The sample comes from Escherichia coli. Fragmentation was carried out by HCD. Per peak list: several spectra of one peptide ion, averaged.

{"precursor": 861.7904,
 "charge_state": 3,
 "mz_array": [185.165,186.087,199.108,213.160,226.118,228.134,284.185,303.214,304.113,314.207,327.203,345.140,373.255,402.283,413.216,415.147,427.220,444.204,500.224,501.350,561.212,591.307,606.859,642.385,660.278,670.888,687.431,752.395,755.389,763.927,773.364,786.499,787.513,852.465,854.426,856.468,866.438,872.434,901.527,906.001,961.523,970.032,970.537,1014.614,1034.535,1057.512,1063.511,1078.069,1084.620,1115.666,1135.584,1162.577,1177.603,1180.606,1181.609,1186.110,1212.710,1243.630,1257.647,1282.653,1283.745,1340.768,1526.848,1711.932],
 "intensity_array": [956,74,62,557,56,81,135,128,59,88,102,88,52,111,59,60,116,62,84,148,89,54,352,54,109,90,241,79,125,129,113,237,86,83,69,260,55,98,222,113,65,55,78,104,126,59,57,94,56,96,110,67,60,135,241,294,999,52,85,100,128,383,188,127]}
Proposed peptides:
1. VLTDSEQVGQWGAPTLDVWVVRK | 99%
Modified residues: none | Molecular formula: C117H183N31O35 | Bonds covered: 18 of 22 | Residues whose order the peaks leave open: V1-L2, S5-E6, G9-Q10, R22-K23
Annotation:
185.165,a2
186.087,internal GQ
199.108,internal PT
213.160,b2
226.118,internal GAP
228.134,internal QV
303.214,y2
304.113,internal TDS
314.207,b3
345.140,internal SEQ
402.283,y3
413.216,internal QVGQ
427.220,internal PTLD
444.204,internal SEQV
501.350,y4
606.859,y10++
670.888,y12++
687.431,y5
763.927,y13++
773.364,b7
786.499,y6
787.513,y6 13C
854.426,b8-H2O
856.468,y15++
872.434,b8
901.527,y7
906.001,y16++
961.523,y17-NH3++
970.032,y17++
970.537,y17++ 13C
1014.614,y8
1057.512,b10
1078.069,y19++
1115.666,y9
1135.584,y20++
1177.603,y21-NH3++
1186.110,y21++
1212.710,y10
1283.745,y11
1340.768,y12
1526.848,y13
1711.932,y15